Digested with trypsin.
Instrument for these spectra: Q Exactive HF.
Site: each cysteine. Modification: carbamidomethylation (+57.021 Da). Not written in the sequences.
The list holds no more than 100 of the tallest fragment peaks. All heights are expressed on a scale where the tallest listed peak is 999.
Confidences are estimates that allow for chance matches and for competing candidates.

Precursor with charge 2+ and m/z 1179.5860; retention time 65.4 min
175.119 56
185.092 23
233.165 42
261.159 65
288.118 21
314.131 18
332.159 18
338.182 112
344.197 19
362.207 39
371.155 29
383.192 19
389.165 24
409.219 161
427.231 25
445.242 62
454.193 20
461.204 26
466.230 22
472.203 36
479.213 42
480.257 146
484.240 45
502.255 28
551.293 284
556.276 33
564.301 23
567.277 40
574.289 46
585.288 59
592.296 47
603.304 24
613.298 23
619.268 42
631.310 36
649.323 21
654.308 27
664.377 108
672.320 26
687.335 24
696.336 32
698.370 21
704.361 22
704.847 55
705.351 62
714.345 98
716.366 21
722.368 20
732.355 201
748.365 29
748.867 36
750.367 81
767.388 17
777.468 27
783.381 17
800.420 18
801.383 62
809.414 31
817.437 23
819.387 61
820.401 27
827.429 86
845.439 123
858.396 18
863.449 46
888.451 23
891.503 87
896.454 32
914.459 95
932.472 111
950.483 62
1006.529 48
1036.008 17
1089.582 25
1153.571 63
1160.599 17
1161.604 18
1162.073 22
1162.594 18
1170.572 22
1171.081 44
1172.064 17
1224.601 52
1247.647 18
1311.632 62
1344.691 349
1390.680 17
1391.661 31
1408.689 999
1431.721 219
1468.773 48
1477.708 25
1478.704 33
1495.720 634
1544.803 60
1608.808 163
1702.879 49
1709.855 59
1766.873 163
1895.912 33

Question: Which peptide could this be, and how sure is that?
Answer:
  IFTTEGTLSPSAM[+15.9949]DNLIAAAYR (confidence 0.99)

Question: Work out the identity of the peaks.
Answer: 175.119 = y1 | 185.092 = int(SP) | 233.165 = a2 | 261.159 = b2 | 288.118 = int(TEG) | 338.182 = y2 | 344.197 = b3-H2O | 362.207 = b3 | 389.165 = int(TTEG) | 409.219 = y3 | 445.242 = b4-H2O | 479.213 = int(FTTE) | 480.257 = y4 | 551.293 = y5 | 564.301 = a5 | 574.289 = b5-H2O | 592.296 = b5 | 631.310 = b6-H2O | 649.323 = b6 | 664.377 = y6 | 696.336 = y13-NH3(2+) | 704.847 = y13(2+) | 705.351 = y13(2+)+i | 716.366 = y14-CH4SO(2+) | 722.368 = a7 | 732.355 = b7-H2O | 748.365 = y14(2+) | 748.867 = y14(2+)+i | 750.367 = b7 | 777.468 = y7 | 845.439 = b8-H2O | 863.449 = b8 | 891.503 = y8 | 932.472 = b9-H2O | 950.483 = b9 | 1006.529 = y9 | 1153.571 = y10 | 1160.599 = y11-CH4SO | 1161.604 = y11-CH4SO+i | 1170.572 = prec-H2O(2+) | 1171.081 = prec-NH3(2+) | 1224.601 = y11 | 1311.632 = y12 | 1344.691 = y13-CH4SO | 1390.680 = y13-H2O | 1391.661 = y13-NH3 | 1408.689 = y13 | 1431.721 = y14-CH4SO | 1477.708 = y14-H2O | 1478.704 = y14-NH3 | 1495.720 = y14 | 1544.803 = y15-CH4SO | 1608.808 = y15 | 1702.879 = y17-CH4SO | 1709.855 = y16 | 1766.873 = y17 | 1895.912 = y18

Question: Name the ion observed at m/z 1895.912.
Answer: At m/z 1895.912 the ion is y18, which denotes the last 18 residues (EGTLSPSAMDNLIAAAYR), charge 1+.

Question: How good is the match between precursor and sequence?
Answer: Error +0.1 ppm vs. calculated m/z 1179.5859.

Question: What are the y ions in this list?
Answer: y1, y2, y3, y4, y5, y6, y7, y8, y9, y10, y11, y12, y13, y14, y15, y16, y17 and y18.